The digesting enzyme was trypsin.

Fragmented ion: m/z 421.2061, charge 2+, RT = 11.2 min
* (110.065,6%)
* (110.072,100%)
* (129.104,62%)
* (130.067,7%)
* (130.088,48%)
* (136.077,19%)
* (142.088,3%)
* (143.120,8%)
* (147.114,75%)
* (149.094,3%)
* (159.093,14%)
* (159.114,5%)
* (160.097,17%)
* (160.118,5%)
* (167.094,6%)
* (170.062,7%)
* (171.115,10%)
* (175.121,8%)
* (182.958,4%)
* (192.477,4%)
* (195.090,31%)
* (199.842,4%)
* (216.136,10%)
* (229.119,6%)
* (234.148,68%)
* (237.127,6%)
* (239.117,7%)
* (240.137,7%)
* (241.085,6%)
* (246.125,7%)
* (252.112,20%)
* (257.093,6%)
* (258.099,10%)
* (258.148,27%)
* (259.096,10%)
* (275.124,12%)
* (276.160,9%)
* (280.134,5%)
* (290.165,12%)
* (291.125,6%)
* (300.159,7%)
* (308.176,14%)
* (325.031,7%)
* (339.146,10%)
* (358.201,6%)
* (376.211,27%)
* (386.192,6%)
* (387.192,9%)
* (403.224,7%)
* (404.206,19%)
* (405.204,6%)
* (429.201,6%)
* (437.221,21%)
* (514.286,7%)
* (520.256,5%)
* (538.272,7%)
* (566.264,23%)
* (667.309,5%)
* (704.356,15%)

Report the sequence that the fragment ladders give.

Precursor m/z 421.2061, charge 2+, neutral mass 840.398 Da.

y series, reading in from the C-terminus, initial value water plus a proton (19.018):
y1 147.114: +128.096 = K
y2 276.160: +129.046 = E
y3 405.204: +129.044 = E
y 704.356: +299.152 = a gap that could be L/I + W
Mass difference, last y ion to MH+: 137.05 = H

b series, N-terminal end first, starting from the mass of a proton (1.007):
b2 195.090: +194.083 = a gap that could be G + H
b3 308.176: +113.086 = L/I
b4 437.221: +129.045 = E
b5 566.264: +129.043 = E
Step from the last b ion to MH+ less water: 257.13 = a gap that could be A + W, or E + K, or R + T

Between the cleavages of b 195.090 and y 704.356, by the precursor mass: 57.03 = G

The assignment is HGLEEEK, and calculation gives its mass as 840.398 Da. These steps cannot tell L from I.

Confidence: high
What each peak is:
ion	m/z
y1 +K	147.114
y2 +E	276.160
y3 +E	405.204
y6 +GLE	704.356
b2 +HG	195.090
b3 +L	308.176
b4 +E	437.221
b5 +E	566.264
y1-H2O	129.104
y1-NH3	130.088
y2-H2O	258.148
y3-H2O	387.192
b3-H2O	290.165
a2	167.094
a5	538.272
GL-CO internal	143.120
GL internal	171.115
EE-H2O internal	241.085
EE internal	259.096
GLE internal	300.159
GLEE internal	429.201
H immonium	110.072